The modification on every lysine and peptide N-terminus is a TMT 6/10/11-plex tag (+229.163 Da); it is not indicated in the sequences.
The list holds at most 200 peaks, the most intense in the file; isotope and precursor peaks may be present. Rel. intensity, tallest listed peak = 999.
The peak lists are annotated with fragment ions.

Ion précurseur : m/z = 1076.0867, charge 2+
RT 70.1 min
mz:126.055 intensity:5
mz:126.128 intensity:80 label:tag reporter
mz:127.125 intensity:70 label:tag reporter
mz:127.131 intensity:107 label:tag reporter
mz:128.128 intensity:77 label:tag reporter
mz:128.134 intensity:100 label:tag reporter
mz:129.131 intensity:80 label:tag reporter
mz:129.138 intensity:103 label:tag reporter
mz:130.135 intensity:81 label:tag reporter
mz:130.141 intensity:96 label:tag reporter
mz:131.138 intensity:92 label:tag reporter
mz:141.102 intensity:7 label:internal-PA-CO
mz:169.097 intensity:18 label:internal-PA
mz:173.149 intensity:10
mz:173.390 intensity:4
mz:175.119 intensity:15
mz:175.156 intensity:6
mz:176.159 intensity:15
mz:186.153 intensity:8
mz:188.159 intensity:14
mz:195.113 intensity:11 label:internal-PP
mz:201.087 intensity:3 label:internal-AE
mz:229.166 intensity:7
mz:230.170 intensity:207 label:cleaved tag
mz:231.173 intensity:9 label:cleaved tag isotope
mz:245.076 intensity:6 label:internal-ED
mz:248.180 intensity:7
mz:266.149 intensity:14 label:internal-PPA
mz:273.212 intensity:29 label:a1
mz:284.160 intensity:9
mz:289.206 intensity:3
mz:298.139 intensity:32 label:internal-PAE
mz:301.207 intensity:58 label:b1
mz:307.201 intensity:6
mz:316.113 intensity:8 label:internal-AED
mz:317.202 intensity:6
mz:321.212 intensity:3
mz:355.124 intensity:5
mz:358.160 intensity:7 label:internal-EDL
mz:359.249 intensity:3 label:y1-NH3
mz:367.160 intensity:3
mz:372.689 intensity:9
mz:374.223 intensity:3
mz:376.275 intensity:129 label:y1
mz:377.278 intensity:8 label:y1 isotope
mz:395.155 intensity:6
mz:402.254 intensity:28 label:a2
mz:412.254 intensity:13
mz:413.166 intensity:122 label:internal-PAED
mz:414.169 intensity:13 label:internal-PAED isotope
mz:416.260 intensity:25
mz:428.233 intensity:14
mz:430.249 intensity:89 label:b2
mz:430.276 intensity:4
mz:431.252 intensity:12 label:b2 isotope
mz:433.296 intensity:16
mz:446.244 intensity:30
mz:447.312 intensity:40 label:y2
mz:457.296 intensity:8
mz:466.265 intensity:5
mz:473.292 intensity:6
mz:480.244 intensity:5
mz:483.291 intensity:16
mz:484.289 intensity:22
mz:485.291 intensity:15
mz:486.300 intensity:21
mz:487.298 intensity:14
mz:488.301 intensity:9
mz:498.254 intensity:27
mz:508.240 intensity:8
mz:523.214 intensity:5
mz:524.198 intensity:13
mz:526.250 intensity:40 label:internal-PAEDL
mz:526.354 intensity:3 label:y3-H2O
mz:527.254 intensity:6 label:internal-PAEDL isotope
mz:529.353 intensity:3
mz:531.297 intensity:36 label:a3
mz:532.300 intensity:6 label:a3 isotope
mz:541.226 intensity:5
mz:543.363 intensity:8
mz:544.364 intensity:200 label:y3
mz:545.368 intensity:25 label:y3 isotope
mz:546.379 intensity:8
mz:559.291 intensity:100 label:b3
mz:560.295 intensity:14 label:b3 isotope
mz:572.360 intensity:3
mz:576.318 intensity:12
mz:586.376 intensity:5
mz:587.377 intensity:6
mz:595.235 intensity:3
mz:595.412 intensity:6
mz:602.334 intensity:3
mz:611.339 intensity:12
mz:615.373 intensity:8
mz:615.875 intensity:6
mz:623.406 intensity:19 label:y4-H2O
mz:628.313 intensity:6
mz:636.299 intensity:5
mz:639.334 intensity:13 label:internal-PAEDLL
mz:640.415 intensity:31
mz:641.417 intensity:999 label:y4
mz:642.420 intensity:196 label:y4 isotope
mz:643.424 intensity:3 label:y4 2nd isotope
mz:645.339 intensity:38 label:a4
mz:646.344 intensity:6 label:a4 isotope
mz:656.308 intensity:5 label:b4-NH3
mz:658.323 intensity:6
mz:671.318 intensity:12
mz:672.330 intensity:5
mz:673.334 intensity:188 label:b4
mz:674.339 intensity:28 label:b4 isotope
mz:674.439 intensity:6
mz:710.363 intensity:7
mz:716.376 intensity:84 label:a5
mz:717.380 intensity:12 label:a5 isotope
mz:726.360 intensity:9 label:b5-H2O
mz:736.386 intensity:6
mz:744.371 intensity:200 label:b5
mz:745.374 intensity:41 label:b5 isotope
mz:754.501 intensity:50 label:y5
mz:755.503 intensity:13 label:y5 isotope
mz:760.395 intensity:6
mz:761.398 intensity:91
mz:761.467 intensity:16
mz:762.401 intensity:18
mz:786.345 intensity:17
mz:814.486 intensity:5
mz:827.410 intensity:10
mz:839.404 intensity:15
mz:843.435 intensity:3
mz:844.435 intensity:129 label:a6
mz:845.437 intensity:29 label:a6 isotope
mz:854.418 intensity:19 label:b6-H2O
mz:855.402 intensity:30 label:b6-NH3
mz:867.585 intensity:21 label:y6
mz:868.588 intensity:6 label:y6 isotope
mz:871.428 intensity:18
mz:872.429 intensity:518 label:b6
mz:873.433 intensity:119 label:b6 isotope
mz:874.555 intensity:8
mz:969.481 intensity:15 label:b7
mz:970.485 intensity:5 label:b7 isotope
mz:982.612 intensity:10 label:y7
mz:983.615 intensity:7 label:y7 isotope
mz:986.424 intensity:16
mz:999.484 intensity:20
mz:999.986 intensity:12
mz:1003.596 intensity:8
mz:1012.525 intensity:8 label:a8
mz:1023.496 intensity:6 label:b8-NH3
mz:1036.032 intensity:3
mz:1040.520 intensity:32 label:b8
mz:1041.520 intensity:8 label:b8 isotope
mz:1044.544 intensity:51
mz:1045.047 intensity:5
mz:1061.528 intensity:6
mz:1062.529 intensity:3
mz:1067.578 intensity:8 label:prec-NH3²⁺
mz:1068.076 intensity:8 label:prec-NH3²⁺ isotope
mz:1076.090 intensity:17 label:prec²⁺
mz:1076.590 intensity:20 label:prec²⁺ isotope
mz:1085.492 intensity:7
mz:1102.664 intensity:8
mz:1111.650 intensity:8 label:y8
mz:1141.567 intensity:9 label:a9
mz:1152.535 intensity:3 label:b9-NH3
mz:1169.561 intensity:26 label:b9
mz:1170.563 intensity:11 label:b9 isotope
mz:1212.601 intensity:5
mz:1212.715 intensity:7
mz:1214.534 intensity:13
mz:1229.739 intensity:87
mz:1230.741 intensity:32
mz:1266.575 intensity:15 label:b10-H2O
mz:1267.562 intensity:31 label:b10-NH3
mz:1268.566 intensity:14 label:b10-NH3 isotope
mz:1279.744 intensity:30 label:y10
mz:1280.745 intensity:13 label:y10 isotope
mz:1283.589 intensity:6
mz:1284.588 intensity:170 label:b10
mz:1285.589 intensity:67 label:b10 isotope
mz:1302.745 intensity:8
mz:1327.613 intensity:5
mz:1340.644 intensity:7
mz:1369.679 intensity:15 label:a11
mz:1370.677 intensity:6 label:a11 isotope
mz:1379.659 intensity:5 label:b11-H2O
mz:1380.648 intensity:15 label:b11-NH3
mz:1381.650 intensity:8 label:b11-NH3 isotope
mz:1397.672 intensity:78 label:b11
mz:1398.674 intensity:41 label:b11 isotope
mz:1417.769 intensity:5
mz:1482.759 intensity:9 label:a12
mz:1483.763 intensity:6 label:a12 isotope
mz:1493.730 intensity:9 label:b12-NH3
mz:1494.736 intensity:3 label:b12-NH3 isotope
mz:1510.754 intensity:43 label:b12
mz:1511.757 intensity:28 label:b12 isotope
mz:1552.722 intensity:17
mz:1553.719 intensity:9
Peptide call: AEENAQPAEDLLPPAK
Confidence: 99%
PTMs: only the fixed ones
Elemental formula: C89[13C]8H157N21[15N]2O31
Theoretical neutral mass: 2150.1625 Da
Mass error: -1.7 ppm
Matched intensity: 83%
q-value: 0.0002
Protein: Short stop, isoform H (shot, A1Z9J3)
Neutral mass: 2150.159 Da
Residues the ladder does not order: none

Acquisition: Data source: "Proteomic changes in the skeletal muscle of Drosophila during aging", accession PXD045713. The sample was sourced from Drosophila melanogaster. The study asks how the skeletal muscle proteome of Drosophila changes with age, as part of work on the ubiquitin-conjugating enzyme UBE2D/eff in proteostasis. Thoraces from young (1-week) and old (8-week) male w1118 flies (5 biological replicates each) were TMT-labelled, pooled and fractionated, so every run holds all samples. The peptides result from digestion with trypsin. For these measurements the instrument was Orbitrap Fusion and fragmentation was done by HCD.